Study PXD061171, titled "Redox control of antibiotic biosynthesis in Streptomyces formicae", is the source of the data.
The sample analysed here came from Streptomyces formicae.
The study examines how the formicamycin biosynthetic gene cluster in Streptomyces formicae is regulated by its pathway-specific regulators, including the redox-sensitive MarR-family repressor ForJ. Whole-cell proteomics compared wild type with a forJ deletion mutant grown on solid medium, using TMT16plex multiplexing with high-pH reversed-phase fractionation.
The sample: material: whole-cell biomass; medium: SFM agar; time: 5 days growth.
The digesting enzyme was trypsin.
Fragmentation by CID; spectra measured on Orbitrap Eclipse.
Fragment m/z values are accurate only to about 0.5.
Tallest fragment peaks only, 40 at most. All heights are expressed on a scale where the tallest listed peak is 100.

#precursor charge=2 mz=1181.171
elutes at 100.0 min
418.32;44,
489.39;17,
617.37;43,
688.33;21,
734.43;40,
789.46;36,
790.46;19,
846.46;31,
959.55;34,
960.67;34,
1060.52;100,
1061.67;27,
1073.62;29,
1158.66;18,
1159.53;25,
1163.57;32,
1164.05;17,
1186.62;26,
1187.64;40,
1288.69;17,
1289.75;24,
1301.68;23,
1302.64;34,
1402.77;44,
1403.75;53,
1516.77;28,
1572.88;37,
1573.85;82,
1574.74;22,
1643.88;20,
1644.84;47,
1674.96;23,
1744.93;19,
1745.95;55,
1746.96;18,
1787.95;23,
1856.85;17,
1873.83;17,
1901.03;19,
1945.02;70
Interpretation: [TMTpro]-LAQTAGLTDIQQEILSTVR
Confidence: 99%
Theoretical neutral mass: 2360.3236 Da | Share of listed intensity explained: 48% | Backbone bonds with an ion: 11 of 18 | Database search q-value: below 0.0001 | From protein: Methylsuccinyl-CoA dehydrogenase (KY5_6783c, A0A291QJB2) | Residues: 4-22 | Taxon: Streptomyces formicae | Observed mass: 2360.327 Da
Assigned peaks: 1060.52 (b8), 418.32 (b1), 1402.77 (y12), 617.37 (b3), 1572.88 (y14), 789.46 (b5), 959.55 (b7), 846.46 (b6), 1073.62 (y9), 1516.77 (a12), 1061.67 (b8 isotope), 1186.62 (y10), 1301.68 (y11), 688.33 (y6), 1643.88 (y15), 790.46 (b5 isotope), 1744.93 (y16), 1158.66 (b9-NH3), 489.39 (b2), 1288.69 (b10)